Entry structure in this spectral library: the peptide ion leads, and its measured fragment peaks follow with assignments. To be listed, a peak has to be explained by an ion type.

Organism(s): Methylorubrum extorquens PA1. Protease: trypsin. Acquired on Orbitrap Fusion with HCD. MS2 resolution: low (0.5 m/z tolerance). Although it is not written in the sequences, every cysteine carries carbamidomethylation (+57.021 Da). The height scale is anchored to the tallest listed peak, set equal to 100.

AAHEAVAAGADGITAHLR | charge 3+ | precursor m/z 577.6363
143.18; 14 b2 | 175.15; 19 y1 | 248.87; 16 y4^2 | 288.13; 98 y2
299.21; 50 y5^2 | 384.41; 24 y7^2 | 409.19; 13 b4 | 425.13; 24 y3 or b10^2
477.44; 9 y9^2 | 480.17; 32 b5 | 496.33; 20 y4 | 530.52; 14 y16^3
571.73; 23 precursor-H2O^3 | 597.39; 100 y5 | 598.44; 18 y5 isotope | 609.52; 9 b14-H2O^2
650.46; 26 b7 | 710.53; 14 y6 | 717.55; 65 y15-H2O^2 | 721.35; 37 b8
767.51; 25 y7 | 778.51; 22 b9 | 882.53; 19 y8 | 883.53; 11 y8 isotope
953.62; 13 y9 | 964.57; 17 b11 | 1010.57; 12 y10 | 1021.42; 13 b12
Estimated probability: 0.99

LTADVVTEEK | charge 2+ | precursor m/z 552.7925
129.23; 32 y1-H2O | 187.11; 88 a2 | 197.17; 67 b2-H2O | 215.10; 98 b2
259.18; 18 y2-NH3 | 276.18; 23 y2 | 401.12; 14 b4 | 405.17; 18 y3
496.58; 17 y9^2 | 506.38; 54 y4 | 543.84; 43 precursor-H2O^2 | 605.40; 58 y5
704.59; 20 y6 | 819.60; 54 y7 | 820.45; 20 y7 isotope | 890.53; 100 y8
891.52; 18 y8 isotope | 991.54; 33 y9
Estimated probability: 0.99

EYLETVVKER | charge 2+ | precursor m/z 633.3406
175.23; 34 y1 | 265.08; 49 a2 | 275.14; 17 b2-H2O | 293.09; 44 b2
304.26; 23 y2 | 366.35; 23 y6^2 | 406.31; 11 b3 | 432.13; 31 y3
487.43; 24 y8^2 | 531.32; 53 y4 | 535.36; 19 b4 | 569.09; 10 y9^2
624.51; 100 precursor-H2O^2 | 630.46; 39 y5 | 731.46; 77 y6 | 732.48; 24 y6 isotope
860.62; 55 y7 | 861.66; 15 y7 isotope | 973.63; 62 y8
Estimated probability: 0.99